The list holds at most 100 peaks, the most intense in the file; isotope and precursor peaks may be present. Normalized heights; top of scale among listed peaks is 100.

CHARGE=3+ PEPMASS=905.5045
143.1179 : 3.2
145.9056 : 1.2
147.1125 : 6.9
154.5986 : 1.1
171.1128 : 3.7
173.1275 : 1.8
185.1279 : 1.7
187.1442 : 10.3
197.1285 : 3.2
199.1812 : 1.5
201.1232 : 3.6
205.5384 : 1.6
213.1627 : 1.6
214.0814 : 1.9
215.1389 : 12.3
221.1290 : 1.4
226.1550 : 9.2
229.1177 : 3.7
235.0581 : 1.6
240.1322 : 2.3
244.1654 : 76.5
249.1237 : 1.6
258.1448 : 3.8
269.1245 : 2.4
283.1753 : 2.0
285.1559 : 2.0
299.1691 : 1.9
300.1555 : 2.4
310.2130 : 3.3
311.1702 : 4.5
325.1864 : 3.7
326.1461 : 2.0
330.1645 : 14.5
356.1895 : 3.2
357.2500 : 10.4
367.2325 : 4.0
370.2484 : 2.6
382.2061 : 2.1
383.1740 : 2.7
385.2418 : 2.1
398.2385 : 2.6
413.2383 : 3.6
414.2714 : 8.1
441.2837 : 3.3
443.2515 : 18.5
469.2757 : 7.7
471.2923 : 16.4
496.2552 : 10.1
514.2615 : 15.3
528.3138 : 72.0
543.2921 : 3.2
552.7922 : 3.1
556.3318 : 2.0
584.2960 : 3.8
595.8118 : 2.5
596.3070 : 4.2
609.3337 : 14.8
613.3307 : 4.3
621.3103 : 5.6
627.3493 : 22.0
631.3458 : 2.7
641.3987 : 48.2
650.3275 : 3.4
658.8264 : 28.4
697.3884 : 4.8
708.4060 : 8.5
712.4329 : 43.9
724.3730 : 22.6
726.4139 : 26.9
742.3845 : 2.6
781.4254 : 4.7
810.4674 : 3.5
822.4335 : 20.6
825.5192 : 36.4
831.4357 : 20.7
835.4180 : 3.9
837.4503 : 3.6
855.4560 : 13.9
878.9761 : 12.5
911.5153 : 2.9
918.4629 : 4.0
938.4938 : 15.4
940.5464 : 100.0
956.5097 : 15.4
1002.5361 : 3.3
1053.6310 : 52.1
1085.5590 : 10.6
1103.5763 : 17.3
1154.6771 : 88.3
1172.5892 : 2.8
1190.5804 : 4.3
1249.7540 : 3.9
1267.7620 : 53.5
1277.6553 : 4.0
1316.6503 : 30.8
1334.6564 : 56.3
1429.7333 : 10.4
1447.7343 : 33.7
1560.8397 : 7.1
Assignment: LGSAGGALVETFSSGILTLDLALGGGLPK, 99%
Formula: C122H204N30O39; Precursor mass error: +0.5 ppm; Matched intensity: 82%; Order taken from the database: L1-G2, A4-A7, S13-G15
Fragment ions:
940.5464,y10
1154.6771,y12
244.1654,y2
528.3138,y6
1334.6564,b15
1267.7620,y13
1053.6310,y11
641.3987,y7
712.4329,y8
825.5192,y9
1447.7343,b16
1316.6503,b15-H2O
726.4139,b9
627.3493,b8
443.2515,int(LVET)
1103.5763,b12
471.2923,y5
938.4938,b11-H2O
956.5097,b11
514.2615,b7
609.3337,b8-H2O
330.1645,int(VET)
855.4560,b10
215.1389,int(LT)
1085.5590,b12-H2O
357.2500,y3
1429.7333,b16-H2O
187.1442,int(LT-CO)
496.2552,b7-H2O
226.1550,y2-H2O
708.4060,b9-H2O
414.2714,y4
1560.8397,b17
147.1125,y1
311.1702,b4-H2O
1249.7540,y13-H2O
258.1448,b3
229.1177,int(VE)
171.1128,b2
325.1864,int(GGLP)
413.2383,int(ALVE)
837.4503,b10-H2O
201.1232,int(VE-CO)
197.1285,int(LT-H2O)
143.1179,a2
1172.5892,b13-H2O
300.1555,int(DLA)
240.1322,b3-H2O
385.2418,int(GILT)
285.1559,int(LGGG)
299.1691,int(GGAL)
185.1279,int(AL)
249.1237,int(TF)
221.1290,int(TF-CO)

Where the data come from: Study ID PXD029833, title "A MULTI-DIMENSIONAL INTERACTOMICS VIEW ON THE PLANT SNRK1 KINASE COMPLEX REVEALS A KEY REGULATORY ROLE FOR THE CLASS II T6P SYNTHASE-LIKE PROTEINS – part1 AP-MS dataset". The sample material stems from Arabidopsis thaliana. GSrhino tag affinity purification on IgG magnetic beads from total protein extracts (some with DSP cross-linking or digitonin, or TAP), on-bead or in-solution Trypsin/Lys-C digestion, label-free LC-MS/MS on LTQ Orbitrap Velos or Q Exactive. Cleaved with trypsin.